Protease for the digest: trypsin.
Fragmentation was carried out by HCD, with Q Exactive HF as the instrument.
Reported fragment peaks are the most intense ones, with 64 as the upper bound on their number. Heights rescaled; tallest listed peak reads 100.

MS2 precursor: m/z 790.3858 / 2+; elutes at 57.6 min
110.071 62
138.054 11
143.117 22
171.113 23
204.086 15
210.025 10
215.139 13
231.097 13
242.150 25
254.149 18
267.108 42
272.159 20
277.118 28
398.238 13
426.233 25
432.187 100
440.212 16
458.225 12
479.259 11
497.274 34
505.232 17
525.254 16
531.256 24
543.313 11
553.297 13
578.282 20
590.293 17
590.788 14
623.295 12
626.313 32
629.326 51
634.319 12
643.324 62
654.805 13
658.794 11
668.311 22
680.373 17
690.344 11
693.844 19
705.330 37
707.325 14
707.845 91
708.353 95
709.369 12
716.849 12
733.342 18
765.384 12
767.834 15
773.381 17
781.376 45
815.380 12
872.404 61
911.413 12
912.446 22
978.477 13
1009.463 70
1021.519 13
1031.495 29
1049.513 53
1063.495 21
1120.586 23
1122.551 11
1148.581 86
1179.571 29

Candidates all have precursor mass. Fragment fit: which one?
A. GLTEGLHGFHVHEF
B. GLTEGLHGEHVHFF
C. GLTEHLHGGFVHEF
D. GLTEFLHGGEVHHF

The answer is A. The matched b and y ions number 22 for A, 17 for B, 13 for C and 10 for D.

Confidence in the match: 0.99
Assignments:
y3+: 432.187
y4+: 531.256
y5+: 668.311
y6+: 815.380
y7+: 872.404
y8+: 1009.463
y8++: 505.232
y9+: 1122.551
y10+: 1179.571
y10++: 590.293
y11++: 654.805
y12++: 705.330
b2+: 171.113
b3+: 272.159
b5+: 458.225
b8+: 765.384
b9+: 912.446
b10+: 1049.513
b10++: 525.254
b11+: 1148.581
b12++: 643.324
b13++: 707.845
y2-H2O+: 277.118
b3-H2O+: 254.149
b5-H2O+: 440.212
b6-H2O+: 553.297
b7-H2O+: 690.344
b10-H2O+: 1031.495
b12-H2O++: 634.319
a2+: 143.117
a10+: 1021.519
a11+: 1120.586
precursor-H2O++: 781.376
int(LT): 215.139
int(TE): 231.097
int(HE): 267.108
Imm-H: 110.071